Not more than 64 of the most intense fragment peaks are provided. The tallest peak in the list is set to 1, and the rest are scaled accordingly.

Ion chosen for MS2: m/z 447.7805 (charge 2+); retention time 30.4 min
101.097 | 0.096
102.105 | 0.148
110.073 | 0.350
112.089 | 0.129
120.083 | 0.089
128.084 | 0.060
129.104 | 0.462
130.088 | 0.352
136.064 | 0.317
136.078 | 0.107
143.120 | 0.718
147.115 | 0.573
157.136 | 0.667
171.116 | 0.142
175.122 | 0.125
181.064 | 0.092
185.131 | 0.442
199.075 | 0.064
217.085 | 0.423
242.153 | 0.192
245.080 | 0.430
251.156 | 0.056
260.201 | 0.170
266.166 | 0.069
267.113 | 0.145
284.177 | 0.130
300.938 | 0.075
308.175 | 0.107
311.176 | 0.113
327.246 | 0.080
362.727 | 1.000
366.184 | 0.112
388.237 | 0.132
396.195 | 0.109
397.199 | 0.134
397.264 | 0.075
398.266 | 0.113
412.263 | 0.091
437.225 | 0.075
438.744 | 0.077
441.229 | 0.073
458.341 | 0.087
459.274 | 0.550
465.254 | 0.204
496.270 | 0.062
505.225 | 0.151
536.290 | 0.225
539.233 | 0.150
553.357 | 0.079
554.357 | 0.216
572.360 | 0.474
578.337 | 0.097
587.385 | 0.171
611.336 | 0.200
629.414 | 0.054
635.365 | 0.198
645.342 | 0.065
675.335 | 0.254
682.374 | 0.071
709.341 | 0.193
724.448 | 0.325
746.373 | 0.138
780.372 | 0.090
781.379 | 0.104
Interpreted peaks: y1 +K (147.115), y2 +L (260.201), y4 +VV (458.341), y5 +E (587.385), y6 +H (724.448), y6(2+) (362.727), y7(2+) +V (412.263), b2 +AV (171.116), b3 +H (308.175), b4 +E (437.225), b5 +V (536.290), b6 +V (635.365), y1-H2O (129.104), y1-NH3 (130.088), a2 (143.120), internal VHE (366.184), internal VHEV (465.254), H immonium (110.073)
Assignment: AVHEVVLK - confident, 99%
Mods: none | Calculated monoisotopic mass: 893.5335 Da | Precursor mass error: +14.5 ppm | Protein: Large ribosomal subunit protein uL1 (rplA, A0A1D2KCY2) | Residues: 191-198 | Species: Brochothrix thermosphacta | Stretches of unproven order: none

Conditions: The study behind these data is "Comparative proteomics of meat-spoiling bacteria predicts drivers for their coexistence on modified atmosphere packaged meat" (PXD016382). Conditions of this sample: material: bacterial cells; medium: meat simulation medium; time: exponential growth phase. Proteolysis: trypsin. The instrument was Q Exactive HF-X, and the fragmentation method was HCD.